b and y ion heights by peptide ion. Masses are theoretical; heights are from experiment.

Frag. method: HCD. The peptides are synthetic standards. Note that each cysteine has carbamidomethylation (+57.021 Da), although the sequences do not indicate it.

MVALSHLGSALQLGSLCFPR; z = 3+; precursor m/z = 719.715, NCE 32
#1 836.408 | 100 "y7"
#2 949.492 | 66 "y8"
#3 967.503 | 27 "b10"
#4 579.271 | 26 "y4"
#5 1080.587 | 24 "b11"
#6 779.387 | 23 "y6"
#7 231.116 | 21 "b2"
#8 1208.646 | 16 "b12"
#9 272.172 | 14 "y2"
#10 1077.551 | 14 "y9"
#11 419.240 | 12 "y3"
#12 692.355 | 12 "y5"
#13 302.153 | 11 "b3"
#14 752.412 | 9 "b7"
#15 475.250 | 6 "y8^2"
#16 896.466 | 6 "b9"
#17 484.255 | 5 "b10^2"
#18 639.328 | 5 "b6"
#19 964.015 | 5 "y18^2"
#20 175.119 | 4 "y1"
#21 604.826 | 4 "b12^2"
#22 809.434 | 4 "b8"
#23 540.797 | 3 "b11^2"
#24 1190.635 | 3 "y10"
#25 1405.726 | 3 "y13"
#26 415.237 | 2 "b4"
#27 661.368 | 2 "b13^2"
#28 828.438 | 2 "y15^2"
#29 290.139 | 1 "y4^2"
#30 390.197 | 1 "y6^2"
#31 448.737 | 1 "b9^2"
#32 595.821 | 1 "y10^2"
#33 1518.810 | 1 "y14"

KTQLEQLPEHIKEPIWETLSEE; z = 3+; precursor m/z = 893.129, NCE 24
#1 728.394 | 100 "b6"
#2 1050.560 | 87 "b17^2"
#3 1157.626 | 80 "b19^2"
#4 364.135 | 73 "y3"
#5 986.039 | 73 "b16^2"
#6 1101.084 | 73 "b18^2"
#7 1201.142 | 67 "b20^2"
#8 148.060 | 60 "y1"
#9 602.820 | 47 "b10^2"
#10 659.362 | 40 "b11^2"
#11 841.478 | 40 "b7"
#12 723.409 | 33 "b12^2"
#13 277.103 | 27 "y2"
#14 477.219 | 27 "y4"
#15 578.267 | 27 "y5"
#16 787.930 | 27 "b13^2"
#17 1103.526 | 27 "y9"

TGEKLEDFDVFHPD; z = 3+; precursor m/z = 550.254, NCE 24
#1 729.320 | 100 "y6"
#2 515.225 | 97 "y4"
#3 773.368 | 88 "b7"
#4 614.293 | 69 "y5"
#5 518.235 | 68 "b9^2"
#6 774.354 | 59 "y13^2"
#7 231.098 | 48 "y2"
#8 1035.463 | 38 "b9"
#9 387.187 | 34 "b7^2"
#10 159.076 | 24 "b2"
#11 368.156 | 21 "y3"
#12 658.341 | 19 "b6"
#13 745.844 | 19 "y12^2"
#14 134.045 | 17 "y1"
#15 307.650 | 17 "y5^2"
#16 438.698 | 14 "y7^2"
#17 460.722 | 14 "b8^2"
#18 876.389 | 13 "y7"
#19 920.436 | 12 "b8"
#20 529.298 | 11 "b5"
#21 681.322 | 9 "y11^2"
#22 288.119 | 7 "b3"
#23 365.164 | 7 "y6^2"
#24 329.674 | 6 "b6^2"
#25 991.416 | 6 "y8"
#26 416.214 | 5 "b4"
#27 567.769 | 5 "b10^2"
#28 1281.600 | 3 "b11"

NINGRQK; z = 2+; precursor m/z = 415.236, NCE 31
#1 602.337 | 100 "y5"
#2 488.294 | 16 "y4"
#3 358.214 | 13 "y6^2"
#4 228.134 | 9 "b2"
#5 301.672 | 8 "y5^2"
#6 715.421 | 4 "y6"
#7 147.113 | 3 "y1"
#8 555.300 | 2 "b5"
#9 342.177 | 1 "b3"
#10 683.358 | 1 "b6"

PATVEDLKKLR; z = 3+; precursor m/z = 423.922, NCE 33
#1 416.298 | 100 "y3"
#2 586.854 | 63 "y10^2"
#3 901.547 | 62 "y7"
#4 551.335 | 60 "y9^2"
#5 329.242 | 58 "y5^2"
#6 544.393 | 53 "y4"
#7 500.811 | 42 "y8^2"
#8 169.097 | 35 "b2"
#9 175.119 | 35 "y1"
#10 772.504 | 35 "y6"
#11 657.477 | 29 "y5"
#12 451.277 | 28 "y7^2"
#13 288.203 | 25 "y2"
#14 270.145 | 20 "b3"
#15 272.700 | 17 "y4^2"
#16 386.756 | 16 "y6^2"
#17 1000.615 | 16 "y8"
#18 613.283 | 14 "b6"
#19 369.213 | 6 "b4"
#20 498.256 | 4 "b5"

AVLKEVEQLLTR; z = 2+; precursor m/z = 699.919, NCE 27
#1 614.867 | 100 "y10^2"
#2 987.547 | 77 "y8"
#3 558.325 | 61 "y9^2"
#4 858.504 | 43 "y7"
#5 759.436 | 34 "y6"
#6 171.113 | 25 "b2"
#7 1115.642 | 25 "y9"
#8 630.393 | 23 "y5"
#9 541.334 | 22 "b5"
#10 284.197 | 16 "b3"
#11 640.403 | 15 "b6"
#12 276.167 | 12 "y2"
#13 389.251 | 11 "y3"
#14 769.445 | 10 "b7"
#15 1228.726 | 10 "y10"
#16 412.292 | 8 "b4"
#17 502.335 | 8 "y4"
#18 664.401 | 8 "y11^2"
#19 1010.588 | 4 "b9"
#20 1123.672 | 4 "b10"
#21 897.504 | 3 "b8"
#22 1224.720 | 2 "b11"